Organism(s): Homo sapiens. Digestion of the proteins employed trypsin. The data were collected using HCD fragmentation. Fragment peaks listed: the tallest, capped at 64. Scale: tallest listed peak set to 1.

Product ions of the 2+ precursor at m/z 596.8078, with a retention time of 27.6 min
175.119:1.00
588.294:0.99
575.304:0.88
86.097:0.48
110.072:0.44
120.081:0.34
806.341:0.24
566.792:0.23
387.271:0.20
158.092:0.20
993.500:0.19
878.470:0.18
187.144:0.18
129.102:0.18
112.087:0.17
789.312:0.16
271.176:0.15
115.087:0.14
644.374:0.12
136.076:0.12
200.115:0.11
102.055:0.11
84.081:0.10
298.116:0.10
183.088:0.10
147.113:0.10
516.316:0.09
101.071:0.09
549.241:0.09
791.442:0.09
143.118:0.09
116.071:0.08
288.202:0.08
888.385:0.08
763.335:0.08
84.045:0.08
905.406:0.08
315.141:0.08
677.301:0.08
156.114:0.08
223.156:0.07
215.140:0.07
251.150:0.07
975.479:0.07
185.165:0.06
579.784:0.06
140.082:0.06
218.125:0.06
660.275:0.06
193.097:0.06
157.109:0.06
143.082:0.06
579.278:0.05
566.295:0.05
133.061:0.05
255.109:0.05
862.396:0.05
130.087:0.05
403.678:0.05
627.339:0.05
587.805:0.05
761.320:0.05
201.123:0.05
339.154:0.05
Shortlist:
  (+43.01)-RDSFQEVLR [near certain, 99%]
Calculated monoisotopic mass: 1191.5996 Da | Explained intensity: 61% | Species: Homo sapiens
Fragment ions: imm(E-H2O) (84.045), imm(L/I) (86.097), imm(Q) (101.071), imm(E) (102.055), imm(R-NH3) (112.087), imm(F) (120.081), y1-H2O+ (157.109), y1-NH3+ (158.092), y1+ (175.119), b1+ (200.115), y2-NH3+ (271.176), y2+ (288.202), b2-NH3+ (298.116), b2+ (315.141), b5++ (339.154), y3+ (387.271), b6++ (403.678), y4+ (516.316), b4+ (549.241), parent-H2O++ (587.805), parent-NH3++ (588.294), y5-NH3+ (627.339), y5+ (644.374), b5-NH3+ (660.275), b5+ (677.301), b6-NH3+ (789.312), y6+ (791.442), b6+ (806.341), y7+ (878.470), b7-NH3+ (888.385), b7+ (905.406), y8-H2O+ (975.479), y8+ (993.500)